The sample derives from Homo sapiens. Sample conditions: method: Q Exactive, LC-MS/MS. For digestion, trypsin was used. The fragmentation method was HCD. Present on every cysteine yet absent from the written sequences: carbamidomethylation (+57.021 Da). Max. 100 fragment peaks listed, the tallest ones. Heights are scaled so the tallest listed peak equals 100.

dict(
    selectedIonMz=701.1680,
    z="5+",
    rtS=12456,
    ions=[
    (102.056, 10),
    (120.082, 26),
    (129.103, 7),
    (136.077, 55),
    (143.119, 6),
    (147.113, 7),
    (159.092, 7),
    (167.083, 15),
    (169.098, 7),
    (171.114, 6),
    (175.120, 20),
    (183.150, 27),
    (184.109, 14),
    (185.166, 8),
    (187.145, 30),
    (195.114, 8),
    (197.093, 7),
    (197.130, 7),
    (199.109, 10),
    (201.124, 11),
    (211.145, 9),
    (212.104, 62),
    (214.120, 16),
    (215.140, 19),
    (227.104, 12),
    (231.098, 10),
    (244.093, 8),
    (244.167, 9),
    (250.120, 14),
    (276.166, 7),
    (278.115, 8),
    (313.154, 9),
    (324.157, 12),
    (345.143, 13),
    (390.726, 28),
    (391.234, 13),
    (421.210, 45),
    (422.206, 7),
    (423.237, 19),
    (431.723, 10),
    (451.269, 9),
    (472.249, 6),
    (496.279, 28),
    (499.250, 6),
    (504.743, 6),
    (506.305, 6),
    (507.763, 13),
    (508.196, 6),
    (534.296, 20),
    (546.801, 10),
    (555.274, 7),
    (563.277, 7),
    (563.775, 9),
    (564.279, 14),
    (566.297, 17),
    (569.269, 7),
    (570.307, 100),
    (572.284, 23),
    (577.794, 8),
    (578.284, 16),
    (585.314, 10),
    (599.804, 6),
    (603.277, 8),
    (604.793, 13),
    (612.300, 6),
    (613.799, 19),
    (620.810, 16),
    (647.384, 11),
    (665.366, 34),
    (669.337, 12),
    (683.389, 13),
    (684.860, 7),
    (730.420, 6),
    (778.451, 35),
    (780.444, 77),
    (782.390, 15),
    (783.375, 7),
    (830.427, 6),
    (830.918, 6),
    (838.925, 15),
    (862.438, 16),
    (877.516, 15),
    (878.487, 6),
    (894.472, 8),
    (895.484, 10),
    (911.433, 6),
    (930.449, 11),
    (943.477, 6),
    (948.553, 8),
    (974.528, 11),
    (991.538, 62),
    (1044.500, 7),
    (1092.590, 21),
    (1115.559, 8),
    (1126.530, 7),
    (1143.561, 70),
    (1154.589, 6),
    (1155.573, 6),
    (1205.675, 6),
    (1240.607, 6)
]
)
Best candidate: VNSQRPFNAEPPPELLTENYITPNPIFFTR
Conf.: 99%
PTMs: none | Elemental formula: C161H241N41O47 | Theoretical neutral mass: 3500.7729 Da | Bonds covered: 18 of 29 | From protein: Sulfite oxidase, mitochondrial (SUOX, P51687) | Organism: Homo sapiens | Order not shown by the fragments: V1-N2, S3-R5, P6-N8, P13-E14, L16-Y20, P23-N24
Identified fragments: y4 (570.31); y6 (780.44); b10 (1143.56); internal-PN (212.10); y8 (991.54); Imm-Y (136.08); internal-EPPP (421.21); internal-LT-CO (187.15); y8²⁺ (496.28); y6²⁺ (390.73); internal-PI-CO (183.15); Imm-F (120.08); b10²⁺ (572.28); y9 (1092.59); internal-PPPEL (534.30); y1 (175.12); y3 (423.24); internal-LT (215.14); b2 (214.12); b11²⁺ (620.81); b14²⁺ (782.39); b15²⁺ (838.93); internal-PN-CO (184.11); internal-NY-CO (250.12); b9²⁺ (507.76); y5 (683.39); internal-TEN (345.14); b12²⁺ (669.34); internal-EPP (324.16); internal-EP (227.10); internal-PPPELL (647.38); y9²⁺ (546.80); Imm-E (102.06); internal-TP (199.11); internal-TE (231.10); b5 (585.31); b10-NH3²⁺ (563.78); internal-PI (211.15); internal-TPN (313.15); internal-NY (278.12); internal-PP (195.11); a10 (1115.56); internal-EN (244.09); internal-LT-H2O (197.13); b10-NH3 (1126.53); b10-H2O²⁺ (563.28); b2-NH3 (197.09); y2 (276.17); y10 (1205.68); b11-NH3²⁺ (612.30); b8 (943.48); internal-TP-CO (171.11); b8²⁺ (472.25); b11 (1240.61); b9-NH3²⁺ (499.25)